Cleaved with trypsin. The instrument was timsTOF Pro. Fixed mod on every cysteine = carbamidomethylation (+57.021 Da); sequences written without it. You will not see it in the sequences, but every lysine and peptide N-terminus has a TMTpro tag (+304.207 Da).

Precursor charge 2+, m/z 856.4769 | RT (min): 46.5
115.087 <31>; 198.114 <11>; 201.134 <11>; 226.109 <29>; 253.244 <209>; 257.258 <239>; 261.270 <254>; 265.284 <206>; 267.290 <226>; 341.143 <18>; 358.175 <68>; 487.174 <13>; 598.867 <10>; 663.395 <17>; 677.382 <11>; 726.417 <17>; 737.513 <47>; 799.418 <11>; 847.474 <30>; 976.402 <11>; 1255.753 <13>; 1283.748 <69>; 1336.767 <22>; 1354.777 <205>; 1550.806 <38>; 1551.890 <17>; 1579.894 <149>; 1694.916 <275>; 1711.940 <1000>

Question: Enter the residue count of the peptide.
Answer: Peptide length = 11 residues.

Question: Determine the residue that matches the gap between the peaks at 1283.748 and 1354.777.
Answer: Spacing 71.029 -> alanine (A), residue mass 71.037.

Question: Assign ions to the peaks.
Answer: 341.143 (y3-NH3) | 358.175 (y3) | 598.867 (b6++) | 726.417 (b9++) | 737.513 (b1) | 847.474 (precursor-H2O++) | 1255.753 (a7) | 1283.748 (b7) | 1336.767 (b8-H2O) | 1354.777 (b8) | 1551.890 (a10) | 1579.894 (b10) | 1711.940 (precursor)

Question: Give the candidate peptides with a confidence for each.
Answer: KPTSSSSAPQN (prob. 99%)